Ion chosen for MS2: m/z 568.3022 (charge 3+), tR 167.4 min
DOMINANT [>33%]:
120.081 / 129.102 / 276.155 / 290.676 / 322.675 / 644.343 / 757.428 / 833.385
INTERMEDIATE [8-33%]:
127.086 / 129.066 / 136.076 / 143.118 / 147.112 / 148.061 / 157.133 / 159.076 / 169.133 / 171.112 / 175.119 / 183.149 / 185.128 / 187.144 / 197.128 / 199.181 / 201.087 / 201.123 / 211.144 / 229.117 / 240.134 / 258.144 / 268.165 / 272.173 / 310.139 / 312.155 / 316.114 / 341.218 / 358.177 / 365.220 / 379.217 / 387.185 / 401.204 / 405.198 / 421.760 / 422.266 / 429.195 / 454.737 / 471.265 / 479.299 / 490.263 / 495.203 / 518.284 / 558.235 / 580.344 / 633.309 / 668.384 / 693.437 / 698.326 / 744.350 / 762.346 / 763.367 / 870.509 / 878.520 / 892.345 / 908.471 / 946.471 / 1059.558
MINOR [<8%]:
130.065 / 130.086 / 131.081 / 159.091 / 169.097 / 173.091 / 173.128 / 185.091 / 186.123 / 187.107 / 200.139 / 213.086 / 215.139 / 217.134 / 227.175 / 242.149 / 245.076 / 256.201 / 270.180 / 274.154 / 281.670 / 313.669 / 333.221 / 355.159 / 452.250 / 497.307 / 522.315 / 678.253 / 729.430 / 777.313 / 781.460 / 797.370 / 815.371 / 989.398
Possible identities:
1) TGKPLM(ox)IIAEDIEKE	0.99
PTMs: oxidation on M6; Chemical formula: C74H127N17O26S; Error: -0.7 ppm; Precursor neutral mass: 1701.885 Da; Residues whose order the peaks leave open: T1-G2, K3-L5
Ion assignments:
| m/z | ion |
|---|---|
| 131.08 | a2 |
| 148.06 | y1 |
| 159.08 | b2 |
| 258.14 | y2-H2O |
| 276.16 | y2 |
| 313.67 | b6-H2O(2+) |
| 316.11 | int(AED) |
| 322.68 | b6(2+) |
| 358.18 | int(PLM(ox)) |
| 379.22 | b7(2+) |
| 387.19 | y3-H2O |
| 405.20 | y3 |
| 429.20 | int(IAED) |
| 471.27 | int(PLM(ox)I) |
| 479.30 | b5-H2O |
| 497.31 | b5 |
| 518.28 | y4 |
| 580.34 | b6-CH4SO |
| 633.31 | y5 |
| 644.34 | b6 |
| 729.43 | a7 |
| 757.43 | b7 |
| 762.35 | y6 |
| 815.37 | y7-H2O |
| 833.39 | y7 |
| 870.51 | b8 |
| 946.47 | y8 |
| 1059.56 | y9 |

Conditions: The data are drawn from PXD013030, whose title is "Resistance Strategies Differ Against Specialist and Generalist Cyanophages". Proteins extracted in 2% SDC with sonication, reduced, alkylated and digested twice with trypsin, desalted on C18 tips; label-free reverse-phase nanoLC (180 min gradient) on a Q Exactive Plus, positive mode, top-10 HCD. The sample: organism: Synechococcus; treatment: cyanophage infection. Proteins were digested with trypsin. MS2 fragmentation method: HCD.